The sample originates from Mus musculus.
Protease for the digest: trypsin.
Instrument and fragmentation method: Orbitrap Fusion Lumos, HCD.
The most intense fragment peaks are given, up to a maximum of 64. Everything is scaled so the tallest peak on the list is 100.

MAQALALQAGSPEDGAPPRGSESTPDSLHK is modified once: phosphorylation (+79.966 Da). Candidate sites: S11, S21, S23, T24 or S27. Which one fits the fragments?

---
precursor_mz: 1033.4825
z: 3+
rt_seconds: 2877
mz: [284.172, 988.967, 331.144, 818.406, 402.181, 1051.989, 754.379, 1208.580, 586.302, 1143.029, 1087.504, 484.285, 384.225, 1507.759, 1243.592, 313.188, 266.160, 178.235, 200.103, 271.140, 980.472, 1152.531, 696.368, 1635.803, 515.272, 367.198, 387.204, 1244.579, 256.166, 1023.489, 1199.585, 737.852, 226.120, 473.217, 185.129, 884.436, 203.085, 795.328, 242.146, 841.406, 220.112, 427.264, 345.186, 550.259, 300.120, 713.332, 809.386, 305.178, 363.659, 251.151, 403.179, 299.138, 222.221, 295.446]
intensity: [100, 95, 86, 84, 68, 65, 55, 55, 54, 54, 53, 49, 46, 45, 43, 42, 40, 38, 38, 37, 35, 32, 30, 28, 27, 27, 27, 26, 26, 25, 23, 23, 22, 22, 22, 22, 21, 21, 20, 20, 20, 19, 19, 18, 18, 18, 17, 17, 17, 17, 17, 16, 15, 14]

MAQALALQAGS[Phospho]PEDGAPPRGSESTPDSLHK, with S11 as the site. There is a fit between y14^2 at 754.379, y16^2 at 818.406 and y19^2 at 988.967 and S11, and none between y14^2 at 754.379, y16^2 at 818.406 and y19^2 at 988.967 and S21. What is seen for y14^2 at 754.379, y16^2 at 818.406 and y19^2 at 988.967 fits S11 and does not fit S23. The fragment evidence, y14^2 at 754.379, y16^2 at 818.406 and y19^2 at 988.967, agrees with S11 but not with T24.

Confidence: 99%
Fragment assignments:
- internal-AL, 185.129
- internal-AQ, 200.103
- b2, 203.085
- internal-GAP, 226.120
- internal-LH, 251.151
- internal-ALA, 256.166
- y2-18, 266.160
- internal-AQA, 271.140
- y2, 284.172
- internal-PDS, 300.120
- internal-QAL, 313.188
- b3, 331.144
- internal-AQAL, 384.225
- b4, 402.181
- y4, 484.285
- b5, 515.272
- internal-PDSLH, 550.259
- b6, 586.302
- y6, 696.368
- y14^2, 754.379
- y16^2, 818.406
- y8, 884.436
- y19^2, 988.967
- y20-98^2, 1023.489
- y21-98^2, 1051.989
- y22-98^2, 1087.504
- y25-98^2, 1243.592
- y14, 1507.759
- y16, 1635.803